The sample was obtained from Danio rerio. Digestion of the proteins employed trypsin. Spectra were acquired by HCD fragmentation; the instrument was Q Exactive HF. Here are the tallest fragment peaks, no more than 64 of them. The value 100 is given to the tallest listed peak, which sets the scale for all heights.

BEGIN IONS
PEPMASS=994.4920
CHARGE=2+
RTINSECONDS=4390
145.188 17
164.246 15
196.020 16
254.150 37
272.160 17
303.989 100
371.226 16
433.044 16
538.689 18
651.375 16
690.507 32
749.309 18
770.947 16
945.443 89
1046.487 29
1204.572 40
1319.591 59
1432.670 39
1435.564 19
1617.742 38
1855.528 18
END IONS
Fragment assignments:
* 254.150 = b3-H2O
* 272.160 = b3
* 371.226 = b4
* 651.375 = b7-H2O
* 945.443 = y8
* 1046.487 = y9
* 1204.572 = y11
* 1319.591 = y12
* 1432.670 = y13
* 1617.742 = y15
Putative peptide: ASLVGQLN[+0.9840]GTTPVC[+57.0215]DEIGR, 0.90
Mods: deamidation on N8 and carbamidomethylation on C14
Matched intensity: 57%
Cleavages seen: 7 of 18
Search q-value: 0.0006
Protein match: Mitochondrial-processing peptidase subunit beta (uqcrc1, Q6PBH6)
Protein positions: 391-409
Protein's organism: Danio rerio
Precursor neutral mass: 1986.969 Da
Residues the ladder does not order: A1-L3, G5-Q6, G9-T10, P12-R19